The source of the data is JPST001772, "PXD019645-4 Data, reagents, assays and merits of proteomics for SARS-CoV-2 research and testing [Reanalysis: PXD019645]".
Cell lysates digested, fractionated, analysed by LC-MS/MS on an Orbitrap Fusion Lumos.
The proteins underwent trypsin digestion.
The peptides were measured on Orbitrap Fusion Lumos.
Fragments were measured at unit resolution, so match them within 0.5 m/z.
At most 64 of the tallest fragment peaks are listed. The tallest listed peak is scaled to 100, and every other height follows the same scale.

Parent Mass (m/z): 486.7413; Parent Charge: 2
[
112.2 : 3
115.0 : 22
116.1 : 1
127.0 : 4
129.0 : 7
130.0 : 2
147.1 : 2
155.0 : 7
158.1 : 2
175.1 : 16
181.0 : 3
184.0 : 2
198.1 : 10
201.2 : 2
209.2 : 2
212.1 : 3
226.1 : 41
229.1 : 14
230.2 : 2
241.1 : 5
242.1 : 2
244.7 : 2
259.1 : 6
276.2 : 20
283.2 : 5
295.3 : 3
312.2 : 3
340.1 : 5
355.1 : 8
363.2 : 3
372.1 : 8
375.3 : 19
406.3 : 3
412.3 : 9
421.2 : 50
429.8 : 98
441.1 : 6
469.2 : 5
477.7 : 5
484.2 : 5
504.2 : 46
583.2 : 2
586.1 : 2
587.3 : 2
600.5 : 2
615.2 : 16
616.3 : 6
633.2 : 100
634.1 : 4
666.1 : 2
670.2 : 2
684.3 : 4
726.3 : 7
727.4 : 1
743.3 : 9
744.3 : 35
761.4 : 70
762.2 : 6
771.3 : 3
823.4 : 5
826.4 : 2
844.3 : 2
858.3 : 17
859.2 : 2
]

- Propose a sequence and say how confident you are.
    GGPQEEVTR, probability 0.99

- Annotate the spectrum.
  - 115.0: b2
- 175.1: y1
- 212.1: b3
- 259.1: y2-NH3
- 276.2: y2
- 312.2: a4
- 340.1: b4
- 372.1: y6-H2O²⁺
- 375.3: y3
- 429.8: y7²⁺
- 469.2: b5
- 477.7: prec-H2O²⁺
- 504.2: y4
- 615.2: y5-H2O
- 633.2: y5
- 634.1: y5+i
- 743.3: y6-H2O
- 761.4: y6
- 762.2: y6+i
- 858.3: y7
- 859.2: y7+i

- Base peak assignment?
  That peak, m/z 633.2, is y5: the last 5 residues (EEVTR), charge 1+.

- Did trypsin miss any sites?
  Missed cleavages: none.

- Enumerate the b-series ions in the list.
  b2, b3, b4 and b5.

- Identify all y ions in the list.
  y1, y2, y3, y4, y5, y6 and y7.